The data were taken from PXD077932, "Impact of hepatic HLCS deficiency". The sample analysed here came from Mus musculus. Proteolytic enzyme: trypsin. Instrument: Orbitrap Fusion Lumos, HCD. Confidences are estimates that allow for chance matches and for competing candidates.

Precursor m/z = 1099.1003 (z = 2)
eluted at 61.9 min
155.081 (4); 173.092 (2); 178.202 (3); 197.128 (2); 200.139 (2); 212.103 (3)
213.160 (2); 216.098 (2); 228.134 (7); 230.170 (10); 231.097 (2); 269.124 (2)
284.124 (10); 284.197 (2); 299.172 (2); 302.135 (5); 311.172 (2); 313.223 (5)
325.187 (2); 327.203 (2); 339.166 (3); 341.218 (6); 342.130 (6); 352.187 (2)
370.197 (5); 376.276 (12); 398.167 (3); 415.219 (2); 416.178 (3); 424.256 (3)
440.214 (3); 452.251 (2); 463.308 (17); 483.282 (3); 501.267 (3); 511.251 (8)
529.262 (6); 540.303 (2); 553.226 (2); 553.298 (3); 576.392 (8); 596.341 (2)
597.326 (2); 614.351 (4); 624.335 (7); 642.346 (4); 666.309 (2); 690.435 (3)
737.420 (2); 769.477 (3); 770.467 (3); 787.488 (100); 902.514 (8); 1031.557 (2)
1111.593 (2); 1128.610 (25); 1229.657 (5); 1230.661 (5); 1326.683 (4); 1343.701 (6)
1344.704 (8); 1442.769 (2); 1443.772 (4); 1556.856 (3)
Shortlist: {"ATEIGGILVNTPEDPNLSK[TMT6plex]": "99%"}
Modified residues: a TMT 6/10/11-plex tag on K19; Molecular formula: C93[13C]4H162N23[15N]O33; Explained intensity: 85%; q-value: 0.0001; Neutral mass: 2196.186 Da
Peak annotations: b2-H2O (155.081); b2 (173.092); NL-CO internal (200.139); PN internal (212.103); LV internal (213.160); NT internal (216.098); NL internal (228.134); whole tag (230.170); TE internal (231.097); b3-H2O (284.124); GIL internal (284.197); b3 (302.135); PNL internal (325.187); LVN internal (327.203); IGGI internal (341.218); PED internal (342.130); y1 (376.276); b4 (415.219); DPNL internal (440.214); y2 (463.308); a6 (501.267); b6-H2O (511.251); b6 (529.262); PEDPN internal (553.226); y3 (576.392); a7 (614.351); b7-H2O (624.335); b7 (642.346); PEDPNL internal (666.309); y4 (690.435); b8-H2O (737.420); y5-H2O (769.477); y5-NH3 (770.467); y5 (787.488); y6 (902.514); y7 (1031.557); y8-NH3 (1111.593); y8 (1128.610); y9 (1229.657); y9+i (1230.661); y10-NH3 (1326.683); y10 (1343.701); y10+i (1344.704); y11 (1442.769)